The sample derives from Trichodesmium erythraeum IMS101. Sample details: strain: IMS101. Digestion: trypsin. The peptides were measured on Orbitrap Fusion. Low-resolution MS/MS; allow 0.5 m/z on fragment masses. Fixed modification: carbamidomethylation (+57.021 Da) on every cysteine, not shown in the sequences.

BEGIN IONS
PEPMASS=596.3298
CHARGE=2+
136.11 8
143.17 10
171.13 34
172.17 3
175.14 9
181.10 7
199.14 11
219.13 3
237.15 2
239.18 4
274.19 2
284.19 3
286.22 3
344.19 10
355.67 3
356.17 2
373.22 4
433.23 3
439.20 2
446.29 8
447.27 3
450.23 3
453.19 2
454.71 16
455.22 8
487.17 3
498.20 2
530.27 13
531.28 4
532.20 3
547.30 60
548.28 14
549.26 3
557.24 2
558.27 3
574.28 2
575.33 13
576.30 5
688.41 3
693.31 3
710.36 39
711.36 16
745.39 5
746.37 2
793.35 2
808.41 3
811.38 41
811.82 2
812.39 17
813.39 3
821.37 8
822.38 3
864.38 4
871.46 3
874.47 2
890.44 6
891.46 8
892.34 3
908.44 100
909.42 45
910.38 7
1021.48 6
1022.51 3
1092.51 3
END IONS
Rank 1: VALPTYPFQR
Match confidence: 99%
Molecular formula: C57H86N14O14
Monoisotopic mass: 1190.6448 Da
Error: +0.2 ppm
Intensity explained: 73%
Backbone bonds with an ion: 8 of 9
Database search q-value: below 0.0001
Protein: Beta-ketoacyl synthase (Tery_3819, Q10Y11)
Organism: Trichodesmium erythraeum
Measured neutral mass: 1190.645 Da
Annotated peaks:
136.11	immonium Y
143.17	a2+
171.13	b2+
175.14	y1+
284.19	b3+
286.22	y2-NH3+
355.67	y5++
433.23	y3-NH3+
450.23	y3+
454.71	y7++
530.27	y4-NH3+
531.28	y4-NH3+ M+1
547.30	y4+
548.28	y4+ M+1
693.31	y5-NH3+
710.36	y5+
711.36	y5+ M+1
793.35	y6-H2O+
811.38	y6+
871.46	b8-H2O+
890.44	y7-H2O+
891.46	y7-NH3+
892.34	y7-NH3+ M+1
908.44	y7+
909.42	y7+ M+1
1021.48	y8+
1022.51	y8+ M+1
1092.51	y9+